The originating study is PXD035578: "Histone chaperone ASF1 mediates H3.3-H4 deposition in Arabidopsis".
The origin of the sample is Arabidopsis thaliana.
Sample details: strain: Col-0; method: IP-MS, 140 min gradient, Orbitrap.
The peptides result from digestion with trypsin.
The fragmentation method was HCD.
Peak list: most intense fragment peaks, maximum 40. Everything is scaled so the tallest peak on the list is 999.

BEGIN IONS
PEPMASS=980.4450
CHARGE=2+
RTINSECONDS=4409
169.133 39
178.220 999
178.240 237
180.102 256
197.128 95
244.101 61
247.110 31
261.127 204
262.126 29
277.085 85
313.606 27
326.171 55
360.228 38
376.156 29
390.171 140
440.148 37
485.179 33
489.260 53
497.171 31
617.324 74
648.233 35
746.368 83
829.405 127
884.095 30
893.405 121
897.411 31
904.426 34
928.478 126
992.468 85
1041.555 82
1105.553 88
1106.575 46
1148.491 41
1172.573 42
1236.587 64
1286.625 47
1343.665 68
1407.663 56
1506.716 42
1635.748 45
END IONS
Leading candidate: LM(ox)EYGNMLVM(ox)EQENVK
Est. probability: 99%
Other possibilities: n/a
Formula: C82H134N20O29S3
Share of listed intensity explained: 45%
Bonds covered: 11 of 15
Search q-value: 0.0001
Neutral mass: 1958.875 Da
Order taken from the database: L1-M2, G5-N6, N14-K16
Assigned peaks:
197.13  b2-CH4SO
261.13  b2
326.17  b3-CH4SO
360.23  y3
376.16  VM(ox)E internal
390.17  b3
440.15  M(ox)EY internal
489.26  y4
497.17  M(ox)EYG internal
617.32  y5
746.37  y6
829.41  y7-CH4SO
893.41  y7
904.43  b8-CH4SO
928.48  y8-CH4SO
992.47  y8
1041.56  y9-CH4SO
1105.55  y9
1236.59  y10
1343.67  y12-CH4SO
1407.66  y12
1506.72  y13-CH4SO